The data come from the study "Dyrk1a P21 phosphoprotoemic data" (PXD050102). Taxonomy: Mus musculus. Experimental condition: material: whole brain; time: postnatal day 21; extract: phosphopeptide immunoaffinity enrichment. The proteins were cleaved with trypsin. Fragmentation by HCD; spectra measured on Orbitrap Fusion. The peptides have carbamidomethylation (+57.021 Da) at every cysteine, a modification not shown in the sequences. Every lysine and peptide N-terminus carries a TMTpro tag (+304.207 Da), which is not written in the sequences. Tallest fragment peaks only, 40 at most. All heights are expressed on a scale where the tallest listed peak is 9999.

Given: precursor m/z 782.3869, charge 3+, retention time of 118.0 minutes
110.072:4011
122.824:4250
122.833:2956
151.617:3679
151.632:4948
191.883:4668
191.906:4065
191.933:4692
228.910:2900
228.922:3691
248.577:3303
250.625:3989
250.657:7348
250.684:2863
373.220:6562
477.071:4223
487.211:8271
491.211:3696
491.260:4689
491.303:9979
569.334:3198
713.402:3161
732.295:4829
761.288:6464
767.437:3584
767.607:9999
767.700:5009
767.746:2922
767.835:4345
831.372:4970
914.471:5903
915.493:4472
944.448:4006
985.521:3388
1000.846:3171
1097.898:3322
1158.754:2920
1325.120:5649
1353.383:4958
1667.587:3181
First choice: S[+79.9663]MEVLSITDAGSGGSPVPTR (prob. 90%)
Modified residues: phosphorylation on S1 | Chemical formula: C89[13C]7H163N24[15N]2O37PS | Calculated mass: 2344.1306 Da | Precursor mass error: +3.5 ppm | Share of listed intensity explained: 20% | Cleavages seen: 8 of 19 | Neutral mass: 2344.139 Da
Fragment annotation: y3 = 373.22, y5 = 569.33, y7 = 713.40, b3 = 732.30, b4 = 831.37, y10 = 914.47, b5 = 944.45, y11 = 985.52